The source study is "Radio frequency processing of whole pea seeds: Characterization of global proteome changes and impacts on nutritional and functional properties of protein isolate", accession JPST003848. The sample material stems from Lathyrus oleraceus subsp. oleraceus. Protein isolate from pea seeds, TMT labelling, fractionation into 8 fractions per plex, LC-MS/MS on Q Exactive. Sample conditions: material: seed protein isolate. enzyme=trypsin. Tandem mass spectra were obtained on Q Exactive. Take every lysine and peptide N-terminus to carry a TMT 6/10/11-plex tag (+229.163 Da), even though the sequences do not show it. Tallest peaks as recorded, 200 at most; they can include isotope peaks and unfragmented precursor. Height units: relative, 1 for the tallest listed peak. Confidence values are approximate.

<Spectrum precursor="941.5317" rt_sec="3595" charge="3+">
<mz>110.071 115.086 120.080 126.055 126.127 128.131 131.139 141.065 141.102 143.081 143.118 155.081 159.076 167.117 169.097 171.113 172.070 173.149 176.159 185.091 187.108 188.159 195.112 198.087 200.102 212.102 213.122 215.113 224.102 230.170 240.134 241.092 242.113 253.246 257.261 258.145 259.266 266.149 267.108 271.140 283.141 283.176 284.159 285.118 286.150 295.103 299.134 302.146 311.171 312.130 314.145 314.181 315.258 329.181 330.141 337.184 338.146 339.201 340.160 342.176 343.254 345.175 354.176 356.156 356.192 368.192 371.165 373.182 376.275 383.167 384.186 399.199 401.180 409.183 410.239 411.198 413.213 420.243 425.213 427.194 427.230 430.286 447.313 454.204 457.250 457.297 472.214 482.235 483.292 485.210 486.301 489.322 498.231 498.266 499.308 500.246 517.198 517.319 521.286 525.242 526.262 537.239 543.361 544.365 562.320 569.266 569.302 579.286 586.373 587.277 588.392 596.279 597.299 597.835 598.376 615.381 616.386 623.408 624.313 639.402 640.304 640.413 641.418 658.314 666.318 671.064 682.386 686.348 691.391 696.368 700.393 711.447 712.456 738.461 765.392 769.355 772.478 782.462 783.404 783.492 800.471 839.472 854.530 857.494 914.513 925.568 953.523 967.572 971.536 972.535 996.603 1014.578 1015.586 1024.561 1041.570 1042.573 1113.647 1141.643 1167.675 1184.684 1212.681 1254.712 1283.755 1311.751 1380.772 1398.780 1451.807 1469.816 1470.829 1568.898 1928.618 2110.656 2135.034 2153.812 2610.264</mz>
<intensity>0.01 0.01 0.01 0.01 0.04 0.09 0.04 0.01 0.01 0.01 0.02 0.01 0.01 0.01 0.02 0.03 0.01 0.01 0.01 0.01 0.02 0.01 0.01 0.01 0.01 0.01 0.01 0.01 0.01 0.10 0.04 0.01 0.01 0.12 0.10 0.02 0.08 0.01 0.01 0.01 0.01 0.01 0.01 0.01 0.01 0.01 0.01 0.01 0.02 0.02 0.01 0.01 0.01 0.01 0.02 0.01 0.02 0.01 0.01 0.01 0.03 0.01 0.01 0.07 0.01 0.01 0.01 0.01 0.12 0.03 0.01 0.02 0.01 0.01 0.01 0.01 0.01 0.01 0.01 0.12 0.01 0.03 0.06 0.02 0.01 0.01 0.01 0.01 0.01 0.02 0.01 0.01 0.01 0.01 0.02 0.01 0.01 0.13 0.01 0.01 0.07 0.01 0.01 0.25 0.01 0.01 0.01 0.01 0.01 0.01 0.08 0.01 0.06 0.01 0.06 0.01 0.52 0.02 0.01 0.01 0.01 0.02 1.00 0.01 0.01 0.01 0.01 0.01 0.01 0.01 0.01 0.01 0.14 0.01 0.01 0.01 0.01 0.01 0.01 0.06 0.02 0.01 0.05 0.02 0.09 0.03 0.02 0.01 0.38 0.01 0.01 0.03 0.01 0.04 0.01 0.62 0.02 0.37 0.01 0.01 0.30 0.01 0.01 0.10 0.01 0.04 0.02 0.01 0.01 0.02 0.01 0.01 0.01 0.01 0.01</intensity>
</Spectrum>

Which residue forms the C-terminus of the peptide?
Lysine, i.e. K.

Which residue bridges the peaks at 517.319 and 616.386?
The interval measures 99.067 and matches valine (V), residue mass 99.068.

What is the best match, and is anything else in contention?
LSSVPSGGGAVAVSAVSGGGAAAAAPPAK
Confidence: 99%
Lower-ranked matches: none found

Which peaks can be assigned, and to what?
[(641.418, "y4"), (1042.573, "b10"), (616.386, "b4"), (971.536, "b9"), (1141.643, "b11"), (1212.681, "b12"), (544.365, "y3"), (712.456, "y5"), (517.319, "b3"), (427.194, "int PSGGGA"), (376.275, "y1"), (230.170, "cleaved tag"), (1311.751, "b13"), (128.131, "reporter ion"), (914.513, "b8"), (588.392, "a4"), (356.156, "int PSGGG"), (598.376, "b4-H2O"), (447.313, "y2"), (783.492, "y6"), (854.530, "y7"), (131.139, "reporter ion"), (240.134, "int AAP"), (1398.780, "b14"), (1024.561, "b10-H2O"), (126.127, "reporter ion"), (343.254, "b1"), (1014.578, "a10"), (430.286, "b2"), (925.568, "y8"), (171.113, "int AV"), (800.471, "b6"), (169.097, "int AP"), (953.523, "b9-H2O"), (311.171, "int AAAP"), (258.145, "int AVS"), (1451.807, "b15-H2O"), (1113.647, "a11"), (623.408, "y4-H2O"), (1568.898, "b16"), (857.494, "b7"), (499.308, "b3-H2O"), (187.108, "int SV"), (143.118, "int AV-CO"), (141.102, "int AP-CO"), (266.149, "int APP"), (489.322, "a3"), (1184.684, "a12"), (329.181, "int AVSA"), (284.159, "int SVP"), (315.258, "a1"), (1380.772, "b14-H2O"), (782.462, "b6-H2O"), (159.076, "int SA"), (299.134, "int PSGG"), (195.112, "int PP"), (345.175, "int SAVS"), (1470.829, "b15 M+1"), (143.081, "int AA"), (1167.675, "y12"), (1469.816, "b15"), (1283.755, "a13"), (996.603, "y9"), (115.086, "int AA-CO"), (200.102, "int GAA"), (185.091, "int PS"), (224.102, "int PSG-H2O"), (167.117, "int PP-CO"), (242.113, "int PSG"), (772.478, "a6"), (271.140, "int GAAA"), (172.070, "int GGG"), (141.065, "int SA-H2O"), (972.535, "b9 M+1"), (1015.586, "a10 M+1")]

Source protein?
60S acidic ribosomal protein P2 (KIW84_045070, A0A9D4XJT2, Pisum sativum), residues 62 to 90.

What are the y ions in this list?
y1, y2, y3, y4, y5, y6, y7, y8, y9 and y12.

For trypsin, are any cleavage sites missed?
No site was missed.

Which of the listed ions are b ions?
b1, b2, b3, b4, b6, b7, b8, b9, b10, b11, b12, b13, b14, b15 and b16.